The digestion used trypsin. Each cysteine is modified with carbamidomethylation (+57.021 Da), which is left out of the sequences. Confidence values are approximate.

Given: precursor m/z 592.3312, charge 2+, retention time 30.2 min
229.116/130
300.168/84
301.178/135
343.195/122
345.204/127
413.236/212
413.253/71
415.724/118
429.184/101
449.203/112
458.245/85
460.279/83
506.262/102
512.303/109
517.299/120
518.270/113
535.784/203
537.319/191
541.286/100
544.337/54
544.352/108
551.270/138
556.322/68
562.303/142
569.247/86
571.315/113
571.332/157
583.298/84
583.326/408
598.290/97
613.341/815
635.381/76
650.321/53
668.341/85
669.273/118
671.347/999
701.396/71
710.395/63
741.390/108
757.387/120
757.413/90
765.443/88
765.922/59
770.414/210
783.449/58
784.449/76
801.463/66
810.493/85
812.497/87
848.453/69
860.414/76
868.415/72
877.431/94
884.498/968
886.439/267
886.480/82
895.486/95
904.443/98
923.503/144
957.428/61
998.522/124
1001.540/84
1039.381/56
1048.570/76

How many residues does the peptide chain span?
A total of 11 residues.

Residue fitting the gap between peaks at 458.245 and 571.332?
The gap is 113.087, which matches leucine or isoleucine (L/I), residue mass 113.084.

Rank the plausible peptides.
  LWTGLGPNIGR, probability 0.99

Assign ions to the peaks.
- 884.498: y9
- 613.341: y6
- 583.326: precursor-H2O++
- 535.784: y10++
- 571.332: b5
- 458.245: b4
- 300.168: b2
- 556.322: y5
- 783.449: y8